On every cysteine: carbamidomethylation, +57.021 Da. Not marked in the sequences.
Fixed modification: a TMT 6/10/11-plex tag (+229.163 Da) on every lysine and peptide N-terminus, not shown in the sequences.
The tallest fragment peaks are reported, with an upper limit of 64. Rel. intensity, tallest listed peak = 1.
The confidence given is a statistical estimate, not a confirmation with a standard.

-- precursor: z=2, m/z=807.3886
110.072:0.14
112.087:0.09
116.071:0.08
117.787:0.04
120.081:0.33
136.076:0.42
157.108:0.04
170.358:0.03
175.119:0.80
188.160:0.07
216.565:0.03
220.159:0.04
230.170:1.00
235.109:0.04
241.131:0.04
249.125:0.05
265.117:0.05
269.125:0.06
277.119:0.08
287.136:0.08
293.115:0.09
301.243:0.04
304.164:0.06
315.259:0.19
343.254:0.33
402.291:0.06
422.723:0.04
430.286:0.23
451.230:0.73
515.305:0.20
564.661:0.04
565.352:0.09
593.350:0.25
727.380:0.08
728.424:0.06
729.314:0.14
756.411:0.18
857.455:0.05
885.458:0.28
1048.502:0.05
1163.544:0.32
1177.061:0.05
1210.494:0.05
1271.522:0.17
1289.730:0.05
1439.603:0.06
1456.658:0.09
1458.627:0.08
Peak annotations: 230.170 is cleaved tag, 175.119 is y1, 451.230 is y3, 136.076 is immonium Y, 120.081 is immonium F, 343.254 is b1, 1163.544 is b7, 885.458 is b5, 593.350 is b3, 430.286 is b2, 315.259 is a1, 756.411 is b4, 1271.522 is y9, 729.314 is y5, 293.115 is int(YE), 112.087 is immonium R-NH3, 565.352 is a3, 277.119 is int(FE), 287.136 is y2-NH3, 402.291 is a2, 304.164 is y2, 857.455 is a5, 265.117 is int(YE-CO), 249.125 is int(FE-CO), 157.108 is y1-H2O
Peptide call: LSYYEYDFER
How sure: 99%
Molecular formula: C73[13C]4H105N14[15N]O23 | Calculated monoisotopic mass: 1612.7612 Da | Precursor mass error: +0.9 ppm | Bond coverage: 8 of 9 | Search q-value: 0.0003 | Source protein: Tyrosine-protein kinase BTK (BTK, Q06187) | Position in protein: 37-46 | Taxon: Homo sapiens | Measured neutral mass: 1612.763 Da | Order not fixed by the main ion series: Y6-D7

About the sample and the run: Material from Homo sapiens was analysed. The sample: material: lysate mix of HEK293, K-562, HepG2 cells and placenta; method: kinobeads pull-down, TMT labelled. Digest: trypsin.